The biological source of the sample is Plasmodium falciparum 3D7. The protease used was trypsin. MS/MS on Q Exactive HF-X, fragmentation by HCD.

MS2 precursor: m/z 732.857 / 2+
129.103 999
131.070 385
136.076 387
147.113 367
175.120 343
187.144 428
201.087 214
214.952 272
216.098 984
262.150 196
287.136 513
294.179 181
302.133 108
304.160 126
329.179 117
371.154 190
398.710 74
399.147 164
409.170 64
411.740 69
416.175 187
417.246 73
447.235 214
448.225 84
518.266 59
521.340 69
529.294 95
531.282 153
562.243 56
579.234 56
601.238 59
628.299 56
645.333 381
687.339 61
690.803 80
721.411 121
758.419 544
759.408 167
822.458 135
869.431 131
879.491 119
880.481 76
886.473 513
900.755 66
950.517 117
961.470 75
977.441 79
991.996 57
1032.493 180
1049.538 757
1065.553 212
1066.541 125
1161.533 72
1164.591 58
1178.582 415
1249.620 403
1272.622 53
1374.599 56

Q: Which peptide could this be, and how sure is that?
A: TNAEYQLNNIER
Chance of being right: 99%

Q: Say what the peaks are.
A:
136.076 → Imm-Y
175.120 → y1
201.087 → internal AE
216.098 → b2
287.136 → b3
304.160 → y2
399.147 → b4-NH3
416.175 → b4
417.246 → y3
531.282 → y4
579.234 → b5
628.299 → y5-NH3
645.333 → y5
758.419 → y6
886.473 → y7
1032.493 → y8-NH3
1049.538 → y8
1161.533 → b10
1178.582 → y9
1249.620 → y10

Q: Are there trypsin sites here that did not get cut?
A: Missed cleavages: none.